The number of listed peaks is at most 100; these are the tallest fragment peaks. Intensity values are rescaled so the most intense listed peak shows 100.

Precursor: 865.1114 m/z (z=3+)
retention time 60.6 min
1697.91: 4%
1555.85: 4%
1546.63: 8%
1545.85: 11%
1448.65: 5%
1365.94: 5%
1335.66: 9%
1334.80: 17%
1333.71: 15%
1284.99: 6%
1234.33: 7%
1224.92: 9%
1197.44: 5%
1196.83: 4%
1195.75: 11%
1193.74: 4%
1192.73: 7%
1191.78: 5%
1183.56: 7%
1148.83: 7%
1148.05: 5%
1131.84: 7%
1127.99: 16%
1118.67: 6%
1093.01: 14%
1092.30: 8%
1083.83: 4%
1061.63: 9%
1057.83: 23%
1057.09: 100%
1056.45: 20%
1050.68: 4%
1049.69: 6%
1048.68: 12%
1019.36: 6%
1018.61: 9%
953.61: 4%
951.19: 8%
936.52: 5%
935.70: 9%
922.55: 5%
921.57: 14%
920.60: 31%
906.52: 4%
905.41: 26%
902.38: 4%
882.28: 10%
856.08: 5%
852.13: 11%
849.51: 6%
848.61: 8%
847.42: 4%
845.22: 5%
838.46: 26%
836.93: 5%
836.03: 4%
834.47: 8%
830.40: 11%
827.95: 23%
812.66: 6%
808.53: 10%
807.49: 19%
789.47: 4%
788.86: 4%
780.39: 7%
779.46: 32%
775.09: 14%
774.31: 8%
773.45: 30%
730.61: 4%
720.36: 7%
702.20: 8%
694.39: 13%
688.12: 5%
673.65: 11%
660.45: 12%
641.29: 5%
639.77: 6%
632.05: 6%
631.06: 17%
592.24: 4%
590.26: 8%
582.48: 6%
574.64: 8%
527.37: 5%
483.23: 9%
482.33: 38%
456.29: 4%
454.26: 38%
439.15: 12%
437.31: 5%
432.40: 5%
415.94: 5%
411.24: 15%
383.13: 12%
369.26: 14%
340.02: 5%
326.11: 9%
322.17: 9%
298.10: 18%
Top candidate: LPEAAPDLIKPN(deam)SVELGQLC(cam)GADGK
Confidence in the match: 90%
Molecular formula: C112H185N29O39S
Calculated mass: 2592.3105 Da
Mass error: +0.7 ppm
Share of listed intensity explained: 42%
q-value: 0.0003
Precursor neutral mass: 2592.312 Da
Peak assignments:
322.17,b3-H2O
411.24,b4
454.26,a5
482.33,b5
483.23,b5+i
590.26,y6-NH3
631.06,b12²⁺
694.39,b7
720.36,y7
773.45,y15²⁺
779.46,b15-H2O²⁺ or a8
789.47,b8-H2O
807.49,b8
808.53,b8+i
830.40,y8-H2O
836.03,b16-H2O²⁺
845.22,b16²⁺
905.41,y9
906.52,y9+i
920.60,b9
921.57,b9+i
1018.61,y10
1048.68,b10
1049.69,b10+i
1056.45,y20²⁺
1092.30,y21²⁺
1118.67,y22-H2O²⁺
1127.99,y22²⁺
1195.75,b23²⁺
1333.71,y13
1448.65,y14
1545.85,y15

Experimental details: Taxon: Cutibacterium granulosum DSM 20700. The protease used was trypsin. The measurements used Orbitrap Fusion Lumos as the mass spectrometer and CID for fragmentation. Fragment m/z values are accurate only to about 0.5.